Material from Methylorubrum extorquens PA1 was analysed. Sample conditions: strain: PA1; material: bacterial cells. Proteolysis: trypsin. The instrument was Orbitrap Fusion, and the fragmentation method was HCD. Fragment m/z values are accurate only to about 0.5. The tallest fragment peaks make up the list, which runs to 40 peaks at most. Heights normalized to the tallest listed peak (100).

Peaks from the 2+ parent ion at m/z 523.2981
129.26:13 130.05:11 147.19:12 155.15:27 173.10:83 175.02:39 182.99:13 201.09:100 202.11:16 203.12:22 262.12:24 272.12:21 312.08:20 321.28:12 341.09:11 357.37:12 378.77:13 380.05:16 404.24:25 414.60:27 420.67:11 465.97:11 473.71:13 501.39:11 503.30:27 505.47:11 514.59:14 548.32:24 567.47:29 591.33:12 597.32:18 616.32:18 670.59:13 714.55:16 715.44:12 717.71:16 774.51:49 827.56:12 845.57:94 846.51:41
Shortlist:
* AEAGTIVGTVK [99%]
Elemental formula: C45H80N12O16
Calculated monoisotopic mass: 1044.5815 Da
Intensity explained: 51%
Bond coverage: 6 of 10
Order not fixed by the main ion series: A1-E2, G4-T5, G8-V10
Ion assignments:
129.26 13 none
130.05 11 none
147.19 12 y(1)
155.15 27 none
173.10 83 a(2)
175.02 39 none
182.99 13 b(2)-H2O
201.09 100 b(2)
202.11 16 none
203.12 22 none
262.12 24 none
272.12 21 b(3)
312.08 20 none
321.28 12 none
341.09 11 none
357.37 12 none
378.77 13 none
380.05 16 none
404.24 25 y(4)
414.60 27 none
420.67 11 none
465.97 11 none
473.71 13 none
501.39 11 none
503.30 27 y(5)
505.47 11 none
514.59 14 parent-H2O++
548.32 24 none
567.47 29 none
591.33 12 none
597.32 18 none
616.32 18 y(6)
670.59 13 none
714.55 16 none
715.44 12 none
717.71 16 none
774.51 49 y(8)
827.56 12 none
845.57 94 y(9)
846.51 41 y(9) 13C